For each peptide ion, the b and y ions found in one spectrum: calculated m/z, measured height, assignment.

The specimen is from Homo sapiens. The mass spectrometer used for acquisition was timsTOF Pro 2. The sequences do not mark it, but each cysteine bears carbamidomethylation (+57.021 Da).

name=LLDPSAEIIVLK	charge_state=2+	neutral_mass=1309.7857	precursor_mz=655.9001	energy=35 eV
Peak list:
342.202: 100 (b3)
359.265: 49 (y3)
472.349: 47 (y4)
585.433: 81 (y5)
597.324: 61 (b6)
714.476: 38 (y6)
726.367: 31 (b7)
785.513: 42 (y7)
839.451: 100 (b8)
872.545: 78 (y8)
952.535: 48 (b9)
969.598: 47 (y9)
1084.625: 64 (y10)
1197.709: 35 (y11)
END

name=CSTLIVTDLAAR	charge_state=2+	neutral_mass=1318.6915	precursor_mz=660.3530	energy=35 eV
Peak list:
248.070: 44 (b2)
349.118: 28 (b3)
430.277: 35 (y4)
462.202: 47 (b4)
646.352: 30 (y6)
674.354: 22 (b6)
745.420: 100 (y7)
858.504: 26 (y8)
971.588: 14 (y9)
1072.636: 31 (y10)
1159.668: 27 (y11)
END

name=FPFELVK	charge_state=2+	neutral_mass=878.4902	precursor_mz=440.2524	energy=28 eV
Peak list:
245.128: 30 (b2)
488.308: 16 (y4)
521.239: 42 (b4)
634.324: 29 (b5)
635.376: 78 (y5)
732.429: 100 (y6)
733.392: 35 (b6)
END

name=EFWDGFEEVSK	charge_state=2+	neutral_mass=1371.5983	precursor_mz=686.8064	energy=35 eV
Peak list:
277.118: 50 (b2)
333.213: 64 (y3)
462.256: 100 (y4)
578.225: 52 (b4)
591.298: 49 (y5)
738.367: 67 (y6)
795.388: 44 (y7)
910.415: 67 (y8)
1096.495: 21 (y9)
END

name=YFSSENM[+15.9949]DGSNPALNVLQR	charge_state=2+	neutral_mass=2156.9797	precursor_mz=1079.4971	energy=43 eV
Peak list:
303.178: 100 (y2)
614.246: 64 (b5)
629.373: 60 (y5)
742.457: 42 (y6)
910.547: 61 (y8)
END

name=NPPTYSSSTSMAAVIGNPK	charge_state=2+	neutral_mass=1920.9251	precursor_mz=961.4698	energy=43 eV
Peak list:
309.156: 63 (b3)
415.230: 100 (y4)
573.267: 61 (b5)
698.420: 40 (y7)
747.331: 62 (b7)
900.497: 46 (y9)
935.411: 27 (b9)
1175.609: 73 (y12)
1224.520: 35 (b12)
END

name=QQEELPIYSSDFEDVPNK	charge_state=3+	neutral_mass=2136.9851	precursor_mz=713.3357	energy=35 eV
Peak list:
257.124: 44 (b2)
261.156: 60 (y2)
358.208: 100 (y3)
457.277: 36 (y4)
482.225: 61 (y8++)
515.210: 45 (b4)
569.257: 42 (y10++)
572.304: 49 (y5)
628.294: 52 (b5)
701.346: 49 (y6)
725.346: 55 (b6)
755.857: 65 (y13++)
838.430: 58 (b7)
848.415: 49 (y7)
963.442: 55 (y8)
1001.494: 37 (b8)
1050.474: 54 (y9)
1088.526: 20 (b9)
1137.506: 50 (y10)
1290.585: 25 (b11)
1300.569: 31 (y11)
END

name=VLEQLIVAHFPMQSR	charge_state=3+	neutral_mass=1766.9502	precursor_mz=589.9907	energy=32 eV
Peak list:
502.300: 43 (b9++)
521.250: 66 (y4)
536.771: 52 (y9++)
583.345: 23 (b5)
593.313: 38 (y10++)
618.303: 100 (y5)
649.856: 66 (y11++)
765.371: 61 (y6)
778.406: 90 (y13++)
834.948: 41 (y14++)
902.430: 25 (y7)
973.467: 29 (y8)
1072.536: 34 (y9)
END